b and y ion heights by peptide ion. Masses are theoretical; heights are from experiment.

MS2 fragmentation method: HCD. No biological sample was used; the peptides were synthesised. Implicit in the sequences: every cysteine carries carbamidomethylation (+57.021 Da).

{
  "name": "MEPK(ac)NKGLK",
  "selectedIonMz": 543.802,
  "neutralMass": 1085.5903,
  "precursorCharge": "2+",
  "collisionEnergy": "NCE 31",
  "MZ": [147.113,261.090,317.218,413.761,445.313,478.282,559.356,729.462,826.515,940.492,955.557],
  "RelativeIntensity": [800,2099,300,9999,200,100,500,400,6098,200,200],
  "ann": ["y_1+","b_2+","y_3+","y_7++","y_4+","y_8++","y_5+","y_6+","y_7+","b_8+","y_8+"]
}

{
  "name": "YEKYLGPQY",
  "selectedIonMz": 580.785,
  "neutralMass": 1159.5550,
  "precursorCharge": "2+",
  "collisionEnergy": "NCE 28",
  "MZ": [182.081,293.113,310.140,377.692,407.193,421.208,426.219,434.732,464.214,490.248,577.298,584.271,697.356,740.361,754.377,851.430,868.456,979.488,997.499],
  "RelativeIntensity": [4699,7402,1200,200,3300,1500,1100,5200,4899,1500,900,2800,5200,800,6298,2800,9999,3601,2800],
  "ann": ["y_1+","b_2+","y_2+","b_6++","y_3+","b_3+","b_7++","y_7++","y_4+","b_8++","y_5+","b_4+","b_5+","y_6+","b_6+","b_7+","y_7+","b_8+","y_8+"]
}

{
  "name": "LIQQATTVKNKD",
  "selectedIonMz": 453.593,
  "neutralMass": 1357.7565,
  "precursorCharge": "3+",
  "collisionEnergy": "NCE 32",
  "MZ": [134.045,227.175,262.140,302.177,352.701,355.234,376.183,403.224,438.743,502.772,504.278,554.330,566.801,603.346,623.344,655.377,704.394,805.441,876.479,1004.537],
  "RelativeIntensity": [1111,4443,5112,666,1999,666,6664,2888,3110,1777,9999,1777,2666,4665,1333,666,6000,5556,6664,1333],
  "ann": ["y_1+","b_2+","y_2+","y_5++","y_6++","b_3+","y_3+","y_7++","y_8++","y_9++","y_4+","b_5+","y_10++","y_5+","y_11++","b_6+","y_6+","y_7+","y_8+","y_9+"]
}

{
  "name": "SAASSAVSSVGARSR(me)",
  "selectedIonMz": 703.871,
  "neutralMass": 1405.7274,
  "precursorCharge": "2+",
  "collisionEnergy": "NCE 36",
  "MZ": [159.076,189.135,230.114,276.167,317.146,373.717,404.178,417.233,466.767,475.215,502.286,545.802,560.326,574.283,589.318,624.836,659.395,660.355,746.427,833.459,932.527,1003.564,1090.596,1131.575],
  "RelativeIntensity": [9999,5097,6401,1100,3000,800,900,900,600,3899,1999,2199,2300,700,3000,6098,700,2400,2300,8100,3200,2099,2300,1100],
  "ann": ["b_2+","y_1+","b_3+","y_2+","b_4+","y_7++","b_5+","y_8++","y_9++","b_6+","y_10++","y_11++","y_5+","b_7+","y_12++","y_13++","y_6+","y_14++","y_7+","y_8+","y_9+","y_10+","y_11+","b_13+"]
}

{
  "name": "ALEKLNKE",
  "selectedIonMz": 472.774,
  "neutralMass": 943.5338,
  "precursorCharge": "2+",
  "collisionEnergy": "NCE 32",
  "MZ": [148.060,185.128,276.155,380.714,390.198,437.256,503.282,555.350,631.377,760.420,873.504],
  "RelativeIntensity": [3200,7201,2400,1500,2900,5800,2700,2099,5097,9999,1700],
  "ann": ["y_1+","b_2+","y_2+","y_6++","y_3+","y_7++","y_4+","b_5+","y_5+","y_6+","y_7+"]
}

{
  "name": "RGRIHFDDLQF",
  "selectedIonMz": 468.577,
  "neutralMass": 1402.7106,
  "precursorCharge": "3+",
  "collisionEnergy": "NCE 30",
  "MZ": [166.086,441.738,499.252,555.794,619.823],
  "RelativeIntensity": [1700,1000,9999,2600,1999],
  "ann": ["y_1+","b_7++","b_8++","b_9++","b_10++"]
}

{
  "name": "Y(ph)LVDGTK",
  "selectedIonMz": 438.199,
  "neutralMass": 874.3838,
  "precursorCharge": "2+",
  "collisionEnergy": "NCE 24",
  "MZ": [147.113,248.160,305.182,316.684,357.121,420.209,456.189,519.277,632.361],
  "RelativeIntensity": [1500,300,2300,200,3300,5400,400,9999,2199],
  "ann": ["y_1+","y_2+","y_3+","y_6++","b_2+","y_4+","b_3+","y_5+","y_6+"]
}

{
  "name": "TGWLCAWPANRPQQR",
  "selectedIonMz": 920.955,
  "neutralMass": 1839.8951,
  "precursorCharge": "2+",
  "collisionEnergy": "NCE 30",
  "MZ": [175.119,303.178,345.156,458.240,483.765,528.289,576.805,612.323,618.270,689.308,692.339,748.881,841.920,870.431,966.523,1152.602,1313.621,1666.791],
  "RelativeIntensity": [8334,555,8886,2778,3056,9999,1666,833,555,4167,2221,1666,2778,833,5278,833,3056,1666],
  "ann": ["y_1+","y_2+","b_3+","b_4+","y_8++","y_4+","y_9++","y_10++","b_5+","b_6+","y_11++","y_12++","y_13++","y_14++","y_8+","y_9+","b_11+","b_14+"]
}

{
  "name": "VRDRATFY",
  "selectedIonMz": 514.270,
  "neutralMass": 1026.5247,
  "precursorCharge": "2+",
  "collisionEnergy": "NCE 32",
  "MZ": [182.081,264.156,329.150,371.204,423.733,657.336,772.362],
  "RelativeIntensity": [9999,6664,6664,6664,6664,6664,9999],
  "ann": ["y_1+","b_4++","y_2+","b_3+","b_7++","y_5+","y_6+"]
}